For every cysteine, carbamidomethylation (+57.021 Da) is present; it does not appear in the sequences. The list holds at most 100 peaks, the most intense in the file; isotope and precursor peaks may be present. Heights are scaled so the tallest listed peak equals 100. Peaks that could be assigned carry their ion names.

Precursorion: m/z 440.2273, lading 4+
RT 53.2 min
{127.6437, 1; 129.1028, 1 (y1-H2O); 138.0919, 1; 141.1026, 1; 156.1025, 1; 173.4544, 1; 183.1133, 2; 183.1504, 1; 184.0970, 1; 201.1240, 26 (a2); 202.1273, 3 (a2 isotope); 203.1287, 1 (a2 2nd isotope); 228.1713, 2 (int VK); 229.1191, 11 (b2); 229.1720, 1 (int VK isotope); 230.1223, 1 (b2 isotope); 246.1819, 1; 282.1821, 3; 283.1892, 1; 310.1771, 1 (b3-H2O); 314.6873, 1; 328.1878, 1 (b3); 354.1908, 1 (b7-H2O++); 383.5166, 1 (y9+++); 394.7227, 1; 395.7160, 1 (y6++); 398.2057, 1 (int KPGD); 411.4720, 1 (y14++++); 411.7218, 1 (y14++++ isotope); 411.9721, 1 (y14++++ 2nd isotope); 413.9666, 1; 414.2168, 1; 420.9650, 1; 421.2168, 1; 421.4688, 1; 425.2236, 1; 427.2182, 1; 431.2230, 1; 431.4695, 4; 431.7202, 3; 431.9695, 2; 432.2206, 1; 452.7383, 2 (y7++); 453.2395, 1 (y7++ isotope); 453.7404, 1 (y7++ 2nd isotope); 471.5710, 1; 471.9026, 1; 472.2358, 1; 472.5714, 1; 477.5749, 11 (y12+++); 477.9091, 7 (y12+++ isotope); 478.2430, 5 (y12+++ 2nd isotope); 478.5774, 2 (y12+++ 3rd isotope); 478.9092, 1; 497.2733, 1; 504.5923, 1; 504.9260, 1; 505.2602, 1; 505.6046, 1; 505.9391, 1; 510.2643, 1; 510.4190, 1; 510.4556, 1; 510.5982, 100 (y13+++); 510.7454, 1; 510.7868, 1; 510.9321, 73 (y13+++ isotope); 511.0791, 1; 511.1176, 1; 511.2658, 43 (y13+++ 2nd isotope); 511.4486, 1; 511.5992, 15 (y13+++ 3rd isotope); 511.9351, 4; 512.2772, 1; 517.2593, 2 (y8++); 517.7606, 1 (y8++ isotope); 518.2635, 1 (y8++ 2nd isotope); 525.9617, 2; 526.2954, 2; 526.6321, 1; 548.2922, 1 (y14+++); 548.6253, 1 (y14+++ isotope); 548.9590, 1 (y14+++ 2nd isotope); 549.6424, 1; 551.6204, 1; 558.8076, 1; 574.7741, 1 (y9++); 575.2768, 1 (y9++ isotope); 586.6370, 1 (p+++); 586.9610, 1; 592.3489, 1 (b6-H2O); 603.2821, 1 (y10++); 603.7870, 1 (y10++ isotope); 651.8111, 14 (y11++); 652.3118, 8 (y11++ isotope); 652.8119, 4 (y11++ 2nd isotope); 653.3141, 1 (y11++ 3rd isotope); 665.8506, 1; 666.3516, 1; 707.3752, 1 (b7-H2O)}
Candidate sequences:
- DLVKPGDENLREMNK - 90%
Monoisotopic mass: 1756.8778 Da | Precursor mass error: +1.3 ppm | Share of listed intensity explained: 89% | Bond coverage: 9 of 14 | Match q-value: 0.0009 | Protein: GRIP1-associated protein 1 (Gripap1, Q8VD04) | Protein positions: 744-758 | Protein's organism: Mus musculus | Residues the ladder does not order: L10-K15

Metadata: The sample was sourced from Mus musculus. Conditions of this sample: run type: fraction series; strain: C57BL/6; material: cerebellum; extract: synaptosome fraction; treatment: DSSO cross-linking; fraction: SCX fraction 17. The peptides come from proteins digested with trypsin. Run on LTQ Orbitrap Elite, fragmented with CID.